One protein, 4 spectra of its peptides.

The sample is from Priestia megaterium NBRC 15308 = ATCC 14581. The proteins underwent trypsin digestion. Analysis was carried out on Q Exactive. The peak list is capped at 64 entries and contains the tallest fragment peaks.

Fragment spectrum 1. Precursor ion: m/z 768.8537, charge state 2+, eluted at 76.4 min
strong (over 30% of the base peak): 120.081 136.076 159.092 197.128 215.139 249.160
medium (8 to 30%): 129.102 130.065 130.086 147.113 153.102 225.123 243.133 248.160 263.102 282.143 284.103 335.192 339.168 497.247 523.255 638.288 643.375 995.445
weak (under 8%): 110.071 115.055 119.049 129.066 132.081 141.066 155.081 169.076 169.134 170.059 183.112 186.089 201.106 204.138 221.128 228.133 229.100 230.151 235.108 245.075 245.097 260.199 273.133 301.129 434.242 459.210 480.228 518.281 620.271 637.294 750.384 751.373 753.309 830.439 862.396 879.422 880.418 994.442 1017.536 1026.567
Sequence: ELNWDELNGMSTK - very strong, 99%
Peak identities: y1 (147.113); y2 (248.160); y3 (335.192); y5 (523.255); y6 (637.294); y7 (750.384); y8 (879.422); y9 (994.442); b2 (243.133); y1-H2O (129.102); y1-NH3 (130.086); y2-H2O (230.151); y6-NH3 (620.271); y8-NH3 (862.396); b2-H2O (225.123); b3-H2O (339.168); a2 (215.139); immonium W (159.092); y8 isotope (880.418)

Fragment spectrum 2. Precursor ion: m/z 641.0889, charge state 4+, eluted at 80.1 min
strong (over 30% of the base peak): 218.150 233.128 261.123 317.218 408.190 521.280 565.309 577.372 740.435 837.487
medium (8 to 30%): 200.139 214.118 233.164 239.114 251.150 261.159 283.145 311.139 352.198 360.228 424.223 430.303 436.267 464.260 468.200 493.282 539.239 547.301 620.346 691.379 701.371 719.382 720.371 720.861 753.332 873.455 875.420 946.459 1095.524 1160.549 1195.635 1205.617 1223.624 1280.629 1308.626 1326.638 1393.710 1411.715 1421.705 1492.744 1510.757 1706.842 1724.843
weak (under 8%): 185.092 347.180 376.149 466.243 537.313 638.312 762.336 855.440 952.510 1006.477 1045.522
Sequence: VNLHTPGPGVGGHCLAVDPYFIVAK - very strong, 99%
Peak identities: y2 (218.150); y3 (317.218); y4 (430.303); y5 (577.372); y6 (740.435); y7 (837.487); y8 (952.510); b2 (214.118); b4 (464.260); b5 (565.309); b7 (719.382); b9 (873.455); b13 (1223.624); b14 (1326.638); b15 2+ (720.371); b16 (1510.757); b18 (1724.843); y2-H2O (200.139); b5-H2O (547.301); b7-H2O (701.371); b9-H2O (855.440); b13-H2O (1205.617); b14-H2O (1308.626); b15-H2O (1421.705); b16-H2O (1492.744); b18-H2O (1706.842); a4 (436.267); a5 (537.313); a13 (1195.635); PY-CO internal (233.128); FI-CO internal (233.164); HT internal (239.114); LH internal (251.150); PY internal (261.123); FI internal (261.159); YF-CO internal (283.145); YF internal (311.139); LHT internal (352.198); FIV internal (360.228); DPY internal (376.149); PYF internal (408.190); YFI internal (424.223); NLHT internal (466.243); PYFIV internal (620.346); PYFIVA internal (691.379)

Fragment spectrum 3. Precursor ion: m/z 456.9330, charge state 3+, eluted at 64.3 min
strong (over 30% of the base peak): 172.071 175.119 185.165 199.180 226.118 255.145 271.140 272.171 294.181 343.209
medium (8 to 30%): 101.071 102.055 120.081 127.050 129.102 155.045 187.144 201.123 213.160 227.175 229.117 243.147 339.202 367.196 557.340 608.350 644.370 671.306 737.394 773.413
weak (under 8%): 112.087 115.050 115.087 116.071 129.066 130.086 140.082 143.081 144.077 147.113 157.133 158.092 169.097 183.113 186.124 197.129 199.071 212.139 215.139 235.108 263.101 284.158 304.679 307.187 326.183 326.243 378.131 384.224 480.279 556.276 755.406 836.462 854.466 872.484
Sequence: GNVLIVESTIAPR - very strong, 99%
Peak identities: y1 (175.119); y2 (272.171); y3 (343.209); y5 (557.340); y6 (644.370); y7 (773.413); y8 (872.484); b2 (172.071); b3 (271.140); b4 (384.224); y1-NH3 (158.092); y2-NH3 (255.145); y3-NH3 (326.183); y7-H2O (755.406); y8-H2O (854.466); b2-NH3 (155.045); b4-NH3 (367.196); b5-NH3 (480.279); a2 (144.077); a3 (243.147); AP internal (169.097); VL-CO internal (185.165); TI-CO internal (187.144); TI-H2O internal (197.129); LI-CO internal (199.180); VE-CO internal (201.123); VL internal (213.160); TI internal (215.139); LI internal (227.175); VE internal (229.117); VLI internal (326.243); immonium E (102.055); immonium R-NH3 (112.087)

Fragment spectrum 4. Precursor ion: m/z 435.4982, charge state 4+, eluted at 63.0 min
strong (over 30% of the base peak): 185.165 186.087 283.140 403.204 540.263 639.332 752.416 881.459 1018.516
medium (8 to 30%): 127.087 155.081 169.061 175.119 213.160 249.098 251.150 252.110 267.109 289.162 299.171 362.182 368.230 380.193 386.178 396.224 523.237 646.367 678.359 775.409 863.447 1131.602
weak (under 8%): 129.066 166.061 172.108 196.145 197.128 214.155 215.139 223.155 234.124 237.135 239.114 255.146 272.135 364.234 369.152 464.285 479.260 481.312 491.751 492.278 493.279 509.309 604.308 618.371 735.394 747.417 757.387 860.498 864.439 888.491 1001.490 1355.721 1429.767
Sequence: VLPGQILHELVHNNR - very strong, 99%
Peak identities: y1 (175.119); y2 (289.162); y3 (403.204); y4 (540.263); y5 (639.332); y6 (752.416); y7 (881.459); y8 (1018.516); y9 (1131.602); y12 (1429.767); b2 (213.160); y2-NH3 (272.135); y3-NH3 (386.178); y4-NH3 (523.237); y6-NH3 (735.394); y7-H2O (863.447); y7-NH3 (864.439); y8-NH3 (1001.490); y11-NH3 (1355.721); y11-NH3 2+ (678.359); a2 (185.165); PG-CO internal (127.087); PG internal (155.081); GQ internal (186.087); LH-CO internal (223.155); VH internal (237.135); HE-CO internal (239.114); HE-H2O internal (249.098); LH internal (251.150); HN internal (252.110); HE internal (267.109); PGQ internal (283.140); GQI internal (299.171); LHE-H2O internal (362.182); ILH internal (364.234); LHE internal (380.193); LPGQ internal (396.224); HELV internal (479.260); ILHE internal (493.279); PGQIL internal (509.309); PGQILH internal (646.367)

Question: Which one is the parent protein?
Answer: Nucleotide sugar dehydrogenase family protein (BG04_3410, A0A0B6ADF6).

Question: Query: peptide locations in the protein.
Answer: GNVLIVESTIAPR (111-123), VLPGQILHELVHNNR (153-167), VNLHTPGPGVGGHCLAVDPYFIVAK (245-269), ELNWDELNGMSTK (378-390).

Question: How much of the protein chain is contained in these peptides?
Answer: The sequence coverage is 66 of 425 residues, equal to 16%.